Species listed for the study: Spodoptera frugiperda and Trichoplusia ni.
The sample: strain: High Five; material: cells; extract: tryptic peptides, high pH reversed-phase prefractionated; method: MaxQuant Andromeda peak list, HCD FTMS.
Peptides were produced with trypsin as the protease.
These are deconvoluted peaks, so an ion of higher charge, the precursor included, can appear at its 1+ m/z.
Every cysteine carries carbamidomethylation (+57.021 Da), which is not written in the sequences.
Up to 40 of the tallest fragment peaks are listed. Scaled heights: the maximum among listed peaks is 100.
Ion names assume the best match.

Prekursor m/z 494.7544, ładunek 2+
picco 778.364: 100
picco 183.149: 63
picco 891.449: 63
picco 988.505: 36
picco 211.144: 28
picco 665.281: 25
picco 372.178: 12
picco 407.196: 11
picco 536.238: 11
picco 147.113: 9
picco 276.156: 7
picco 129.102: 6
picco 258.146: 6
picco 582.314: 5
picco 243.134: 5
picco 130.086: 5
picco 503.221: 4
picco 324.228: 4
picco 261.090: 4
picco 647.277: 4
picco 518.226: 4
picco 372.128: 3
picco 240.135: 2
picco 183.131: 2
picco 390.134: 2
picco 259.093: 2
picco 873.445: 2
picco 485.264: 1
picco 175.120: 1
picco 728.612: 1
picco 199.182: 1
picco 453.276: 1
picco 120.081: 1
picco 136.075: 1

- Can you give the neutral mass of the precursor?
  Applying (m/z − 1.00728) × 2 yields 987.494 Da.

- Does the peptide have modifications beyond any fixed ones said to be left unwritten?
  None.

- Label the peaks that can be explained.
  147.113	y(1) +K
276.156	y(2) +E
407.196	y(3) +M
536.238	y(4) +E
665.281	y(5) +E
778.364	y(6) +L
891.449	y(7) +L
211.144	b(2) +PL
324.228	b(3) +L
582.314	b(5) +EE
129.102	y(1)-18
130.086	y(1)-17
258.146	y(2)-18
518.226	y(4)-18
647.277	y(5)-18
873.445	y(7)-18
183.149	a(2)
988.505	p
243.134	LE internal
259.093	EE internal
261.090	EM internal
372.178	LEE internal
390.134	EEM internal
485.264	LLEE internal

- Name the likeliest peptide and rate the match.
  PLLEEMEK
Chance of being right: 99%
Alternatives: none close